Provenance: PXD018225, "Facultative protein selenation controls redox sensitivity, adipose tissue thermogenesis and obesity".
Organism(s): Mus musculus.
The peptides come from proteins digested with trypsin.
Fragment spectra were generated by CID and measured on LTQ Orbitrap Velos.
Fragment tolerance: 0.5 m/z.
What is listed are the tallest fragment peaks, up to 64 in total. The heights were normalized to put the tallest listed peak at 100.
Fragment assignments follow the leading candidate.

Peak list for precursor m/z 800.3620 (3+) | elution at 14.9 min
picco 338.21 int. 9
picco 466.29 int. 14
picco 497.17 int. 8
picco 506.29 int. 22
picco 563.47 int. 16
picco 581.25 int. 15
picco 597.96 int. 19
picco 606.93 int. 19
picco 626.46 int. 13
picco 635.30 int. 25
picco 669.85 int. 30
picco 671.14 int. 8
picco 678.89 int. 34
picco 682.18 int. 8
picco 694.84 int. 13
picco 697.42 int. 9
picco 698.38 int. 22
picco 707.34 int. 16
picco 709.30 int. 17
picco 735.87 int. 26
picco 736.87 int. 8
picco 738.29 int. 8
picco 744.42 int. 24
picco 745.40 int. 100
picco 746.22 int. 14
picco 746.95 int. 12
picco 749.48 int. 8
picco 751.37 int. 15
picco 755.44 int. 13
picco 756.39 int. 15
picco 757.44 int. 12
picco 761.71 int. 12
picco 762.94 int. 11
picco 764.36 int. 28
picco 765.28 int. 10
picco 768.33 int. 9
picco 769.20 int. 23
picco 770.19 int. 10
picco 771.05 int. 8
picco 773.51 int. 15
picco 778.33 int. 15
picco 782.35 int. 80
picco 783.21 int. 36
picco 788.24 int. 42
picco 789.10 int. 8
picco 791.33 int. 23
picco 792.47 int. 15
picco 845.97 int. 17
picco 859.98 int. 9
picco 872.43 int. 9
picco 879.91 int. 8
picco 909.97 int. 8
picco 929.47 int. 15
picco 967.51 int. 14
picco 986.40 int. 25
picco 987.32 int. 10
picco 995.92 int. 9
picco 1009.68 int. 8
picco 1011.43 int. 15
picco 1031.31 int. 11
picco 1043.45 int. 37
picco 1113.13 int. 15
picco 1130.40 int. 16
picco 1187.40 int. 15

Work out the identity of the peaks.
y2 at 338.21, y4 at 466.29, b7++ at 506.29, b9++ at 563.47, y5 at 581.25, b10++ at 606.93, b11-H2O++ at 626.46, b11++ at 635.30, b12++ at 678.89, y15++ at 694.84, b13++ at 707.34, y6 at 709.30, b14++ at 735.87, b15-H2O++ at 755.44, b15++ at 764.36, b5-NH3 at 778.33, b16++ at 845.97, y7 at 872.43, b17++ at 909.97, y8 at 929.47, b18++ at 967.51, y9 at 986.40, y9 M+1 at 987.32, b19++ at 995.92, b7 at 1011.43, b20++ at 1031.31, y10 at 1043.45, b21++ at 1113.13, y11 at 1130.40, y12 at 1187.40

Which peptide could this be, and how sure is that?
[TMT6plex]-HQGGWTDGGSGSGGGYQDGAYR (0.99)

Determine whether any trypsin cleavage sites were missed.
No missed cleavages.

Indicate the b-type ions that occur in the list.
b7, b9, b10, b11, b12, b13, b14, b15, b16, b17, b18, b19, b20 and b21.

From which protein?
Protein FAM98A (Fam98a, Q3TJZ6), residues 378 to 399.

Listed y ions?
y2, y4, y5, y6, y7, y8, y9, y10, y11, y12 and y15.